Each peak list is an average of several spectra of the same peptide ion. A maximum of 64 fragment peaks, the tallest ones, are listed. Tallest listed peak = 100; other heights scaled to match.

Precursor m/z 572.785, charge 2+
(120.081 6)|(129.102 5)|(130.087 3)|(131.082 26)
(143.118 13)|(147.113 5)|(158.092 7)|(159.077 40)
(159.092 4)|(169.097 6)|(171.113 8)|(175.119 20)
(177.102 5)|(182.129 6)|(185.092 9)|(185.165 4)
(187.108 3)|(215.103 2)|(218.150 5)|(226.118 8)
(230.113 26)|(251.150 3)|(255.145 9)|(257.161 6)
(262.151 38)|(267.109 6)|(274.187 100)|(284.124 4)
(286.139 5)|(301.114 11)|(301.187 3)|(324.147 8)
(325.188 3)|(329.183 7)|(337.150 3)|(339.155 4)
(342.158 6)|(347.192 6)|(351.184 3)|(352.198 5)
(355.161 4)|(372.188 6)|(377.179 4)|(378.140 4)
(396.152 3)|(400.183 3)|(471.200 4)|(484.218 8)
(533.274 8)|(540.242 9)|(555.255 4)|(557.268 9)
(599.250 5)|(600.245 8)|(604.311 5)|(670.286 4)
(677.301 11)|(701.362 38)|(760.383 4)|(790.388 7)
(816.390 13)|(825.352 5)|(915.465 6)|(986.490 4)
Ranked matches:
* SAAVDPAWEAK (confidence 99%)
Modifications: none | Monoisotopic mass: 1143.5560 Da | Intensity explained: 38% | Source protein: Respiratory nitrate reductase 1 alpha chain (narG, P09152) | Organism: Escherichia coli
Fragment ions:
(120.081 6) <unknown>|(129.102 5) <y1-H2O>|(130.087 3) <y1-NH3>|(131.082 26) <a2>
(143.118 13) <unknown>|(147.113 5) <y1>|(158.092 7) <unknown>|(159.077 40) <b2>
(159.092 4) <immonium W>|(169.097 6) <unknown>|(171.113 8) <unknown>|(175.119 20) <unknown>
(177.102 5) <unknown>|(182.129 6) <unknown>|(185.092 9) <unknown>|(185.165 4) <unknown>
(187.108 3) <unknown>|(215.103 2) <unknown>|(218.150 5) <y2>|(226.118 8) <unknown>
(230.113 26) <b3>|(251.150 3) <unknown>|(255.145 9) <unknown>|(257.161 6) <unknown>
(262.151 38) <unknown>|(267.109 6) <unknown>|(274.187 100) <unknown>|(284.124 4) <int. DPA>
(286.139 5) <int. AVD>|(301.114 11) <unknown>|(301.187 3) <a4>|(324.147 8) <unknown>
(325.188 3) <unknown>|(329.183 7) <b4>|(337.150 3) <unknown>|(339.155 4) <unknown>
(342.158 6) <unknown>|(347.192 6) <y3>|(351.184 3) <y6^2>|(352.198 5) <unknown>
(355.161 4) <unknown>|(372.188 6) <unknown>|(377.179 4) <unknown>|(378.140 4) <unknown>
(396.152 3) <unknown>|(400.183 3) <y7-NH3^2>|(471.200 4) <unknown>|(484.218 8) <int. PAWE>
(533.274 8) <y4>|(540.242 9) <unknown>|(555.255 4) <int. PAWEA>|(557.268 9) <unknown>
(599.250 5) <unknown>|(600.245 8) <unknown>|(604.311 5) <y5>|(670.286 4) <unknown>
(677.301 11) <unknown>|(701.362 38) <y6>|(760.383 4) <unknown>|(790.388 7) <unknown>
(816.390 13) <y7>|(825.352 5) <unknown>|(915.465 6) <y8>|(986.490 4) <y9>

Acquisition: The sample was taken from Escherichia coli. For these spectra the fragmentation method was HCD.